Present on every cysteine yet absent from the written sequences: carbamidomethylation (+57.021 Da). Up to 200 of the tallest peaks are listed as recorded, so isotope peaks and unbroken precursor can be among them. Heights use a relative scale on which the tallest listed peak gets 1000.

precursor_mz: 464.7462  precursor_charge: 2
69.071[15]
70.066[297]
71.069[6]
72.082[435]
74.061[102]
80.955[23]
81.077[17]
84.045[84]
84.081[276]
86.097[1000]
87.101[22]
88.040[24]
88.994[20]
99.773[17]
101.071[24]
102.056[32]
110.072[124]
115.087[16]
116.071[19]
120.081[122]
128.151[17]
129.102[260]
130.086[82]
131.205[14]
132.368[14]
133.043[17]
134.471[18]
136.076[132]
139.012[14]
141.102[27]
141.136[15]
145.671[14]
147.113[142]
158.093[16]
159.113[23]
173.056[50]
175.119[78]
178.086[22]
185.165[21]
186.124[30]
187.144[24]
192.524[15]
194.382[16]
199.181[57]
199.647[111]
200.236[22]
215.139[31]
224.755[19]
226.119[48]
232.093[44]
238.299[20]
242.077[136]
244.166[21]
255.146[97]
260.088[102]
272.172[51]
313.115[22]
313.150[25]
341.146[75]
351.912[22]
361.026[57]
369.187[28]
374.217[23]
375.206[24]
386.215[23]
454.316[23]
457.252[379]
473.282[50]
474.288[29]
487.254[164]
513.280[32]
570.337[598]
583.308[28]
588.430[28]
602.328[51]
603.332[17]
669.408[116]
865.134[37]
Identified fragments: 175.119 [y1+ +R], 272.172 [y2+ +P], 386.215 [y3+ +N], 457.252 [y4+ +A], 570.337 [y5+ +L], 669.408 [y6+ +V], 173.056 [b2+ +DG], 260.088 [b3+ +S], 158.093 [y1-NH3+], 255.146 [y2-NH3+], 369.187 [y3-NH3+], 242.077 [b3-H2O+], 341.146 [b4-H2O+], 88.040 [a1+], 232.093 [a3+], 70.066 [imm P], 72.082 [imm V], 86.097 [imm L/I], 71.069 [imm P iso1], 87.101 [imm L/I iso1]
Call: DGSVLANPR
Estimated probability: 0.99
Chemical formula: C38H65N13O14 | Theoretical neutral mass: 927.4774 Da | Precursor error: +0.5 ppm | Cleavages seen: 7 of 8 | Protein: N(6)-L-threonylcarbamoyladenine synthase (G4V968) | Order not fixed by the main ion series: D1-G2
Probable co-eluting peptide: LRNECLEVQAR (3+), giving 374.217 [y3+], 473.282 [y4+], 513.280 [b4+], 602.328 [y5+]

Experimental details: The analysed material came from Schistosoma mansoni. Experimental condition: material: esophageal fragment; time: adult, 45 days after mouse infection. Proteolytic enzyme: trypsin.